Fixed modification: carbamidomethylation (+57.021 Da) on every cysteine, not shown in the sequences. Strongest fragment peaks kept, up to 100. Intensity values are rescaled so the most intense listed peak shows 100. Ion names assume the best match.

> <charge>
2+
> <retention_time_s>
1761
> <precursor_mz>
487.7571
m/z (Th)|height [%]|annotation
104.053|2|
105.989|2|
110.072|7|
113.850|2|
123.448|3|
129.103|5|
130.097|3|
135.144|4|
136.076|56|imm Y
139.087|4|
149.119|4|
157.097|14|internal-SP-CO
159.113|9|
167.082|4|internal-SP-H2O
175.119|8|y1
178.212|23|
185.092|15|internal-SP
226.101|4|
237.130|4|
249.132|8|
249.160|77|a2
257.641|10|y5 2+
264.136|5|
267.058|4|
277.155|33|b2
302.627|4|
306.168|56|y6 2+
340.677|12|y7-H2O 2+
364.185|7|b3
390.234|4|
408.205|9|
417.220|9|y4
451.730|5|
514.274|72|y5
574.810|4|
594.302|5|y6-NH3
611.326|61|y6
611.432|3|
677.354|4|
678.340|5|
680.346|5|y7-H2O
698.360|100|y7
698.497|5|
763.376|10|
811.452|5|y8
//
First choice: YLSPPAGNR
Confidence: confident, 99%
Mods: none | Elemental formula: C43H67N13O13 | Calculated monoisotopic mass: 973.4981 Da | Intensity explained: 79% | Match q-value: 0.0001 | Protein's organism: Macaca mulatta | Observed mass: 973.500 Da

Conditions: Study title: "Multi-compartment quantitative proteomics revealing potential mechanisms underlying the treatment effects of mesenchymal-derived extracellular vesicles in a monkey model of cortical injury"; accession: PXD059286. The biological material was derived from Macaca mulatta. Conditions of this sample: material: depleted plasma; health: cortical injury of primary motor cortex; time: 14 days after injury (before second infusion). enzyme=trypsin. The peptide ions were fragmented by HCD; the mass spectrometer was Orbitrap Fusion Lumos.